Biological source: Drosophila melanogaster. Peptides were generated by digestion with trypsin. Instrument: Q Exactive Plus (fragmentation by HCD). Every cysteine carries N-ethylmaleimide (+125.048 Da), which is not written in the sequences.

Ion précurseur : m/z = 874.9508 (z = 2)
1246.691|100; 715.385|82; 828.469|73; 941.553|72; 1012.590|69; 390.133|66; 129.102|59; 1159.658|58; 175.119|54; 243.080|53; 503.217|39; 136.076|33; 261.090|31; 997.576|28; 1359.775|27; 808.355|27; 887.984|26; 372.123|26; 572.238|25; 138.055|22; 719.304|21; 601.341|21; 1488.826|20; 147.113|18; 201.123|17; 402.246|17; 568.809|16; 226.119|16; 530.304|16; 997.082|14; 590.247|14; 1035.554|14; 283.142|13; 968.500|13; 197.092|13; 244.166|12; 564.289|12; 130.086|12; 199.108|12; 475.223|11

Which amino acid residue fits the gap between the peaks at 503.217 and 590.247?
Gap of 87.030 observed, consistent with residue mass 87.032 for serine (S).

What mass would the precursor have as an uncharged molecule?
1747.887 Da, which is the difference m/z − 1.00728 multiplied by 2.

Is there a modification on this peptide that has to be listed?
Yes. Modification(s): acetylation on the N-terminus and oxidation on M2.

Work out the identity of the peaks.
1246.691 [y11]; 715.385 [y6]; 828.469 [y7]; 941.553 [y8]; 1012.590 [y9]; 390.133 [b3]; 1159.658 [y10]; 175.119 [y1]; 243.080 [b2-H2O]; 503.217 [b4]; 261.090 [b2]; 1359.775 [y12]; 808.355 [b7]; 372.123 [b3-H2O]; 572.238 [b5-H2O]; 719.304 [b6-H2O]; 601.341 [y5]; 1488.826 [y13]; 201.123 [internal-LS]; 402.246 [y3]; 530.304 [y4]; 590.247 [b5]; 197.092 [b2-CH4SO]; 475.223 [a4]

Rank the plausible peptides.
1) (ac)-AM(ox)ELSFALINAQNIR: 90%

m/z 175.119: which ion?
The ion observed at m/z 175.119 is y1. It represents the last residue (R), charge 1+.

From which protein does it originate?
AP-1 complex subunit gamma (AP-1gamma, Q7KVR8), residues 412 to 426.